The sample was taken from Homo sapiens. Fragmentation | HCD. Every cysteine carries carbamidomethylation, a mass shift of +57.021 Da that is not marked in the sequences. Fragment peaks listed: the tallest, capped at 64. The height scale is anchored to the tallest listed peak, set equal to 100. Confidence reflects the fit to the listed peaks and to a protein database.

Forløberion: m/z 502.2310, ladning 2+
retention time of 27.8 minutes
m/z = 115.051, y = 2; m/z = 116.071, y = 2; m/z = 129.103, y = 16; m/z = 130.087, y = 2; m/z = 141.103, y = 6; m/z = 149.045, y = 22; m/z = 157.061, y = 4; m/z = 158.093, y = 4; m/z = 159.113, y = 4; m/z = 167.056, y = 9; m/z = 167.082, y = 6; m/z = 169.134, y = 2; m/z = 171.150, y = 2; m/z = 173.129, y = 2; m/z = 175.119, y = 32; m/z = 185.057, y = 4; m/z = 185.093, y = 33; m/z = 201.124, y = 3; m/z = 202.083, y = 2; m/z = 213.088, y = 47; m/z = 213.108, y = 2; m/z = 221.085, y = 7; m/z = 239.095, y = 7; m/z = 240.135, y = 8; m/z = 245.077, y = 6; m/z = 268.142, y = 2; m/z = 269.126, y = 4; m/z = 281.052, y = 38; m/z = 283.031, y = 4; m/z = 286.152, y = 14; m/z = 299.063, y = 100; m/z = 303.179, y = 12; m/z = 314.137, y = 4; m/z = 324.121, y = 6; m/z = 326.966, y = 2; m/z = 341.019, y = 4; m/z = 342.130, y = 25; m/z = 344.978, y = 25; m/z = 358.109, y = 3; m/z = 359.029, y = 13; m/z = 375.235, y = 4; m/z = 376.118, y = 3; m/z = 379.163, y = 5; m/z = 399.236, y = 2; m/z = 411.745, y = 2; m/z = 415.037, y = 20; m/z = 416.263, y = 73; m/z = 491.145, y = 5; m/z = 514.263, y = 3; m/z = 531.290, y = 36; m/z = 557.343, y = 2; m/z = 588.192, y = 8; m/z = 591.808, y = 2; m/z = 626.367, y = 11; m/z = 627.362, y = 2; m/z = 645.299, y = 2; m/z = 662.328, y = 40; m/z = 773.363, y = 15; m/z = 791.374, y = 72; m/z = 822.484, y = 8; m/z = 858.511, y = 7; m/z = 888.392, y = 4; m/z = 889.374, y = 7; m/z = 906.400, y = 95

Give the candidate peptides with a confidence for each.
1. PDEMDIQR	almost certain, 99%

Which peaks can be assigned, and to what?
y1 = 175.119; y2 = 303.179; y3 = 416.263; y4 = 531.290; y5 = 662.328; y6 = 791.374; y7 = 906.400; b2 = 213.088; b3 = 342.130; y1-NH3 = 158.093; y2-NH3 = 286.152; y3-NH3 = 399.236; y4-NH3 = 514.263; y5-NH3 = 645.299; y6-H2O = 773.363; y7-H2O = 888.392; y7-NH3 = 889.374; b3-H2O = 324.121; a2 = 185.093; a3 = 314.137; int(DE) = 245.077; int(DEM-H2O) = 358.109; int(DEM) = 376.118; int(DEMD) = 491.145

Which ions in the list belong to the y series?
y1, y2, y3, y4, y5, y6 and y7.

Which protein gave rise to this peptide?
Ena/VASP-like protein (EVL, Q9UI08), residues 131 to 138.

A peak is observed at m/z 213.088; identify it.
m/z 213.088 = b2; the first 2 residues (PD), charge 1+.

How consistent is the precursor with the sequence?
Theoretical m/z 502.2293; mass error +3.4 ppm.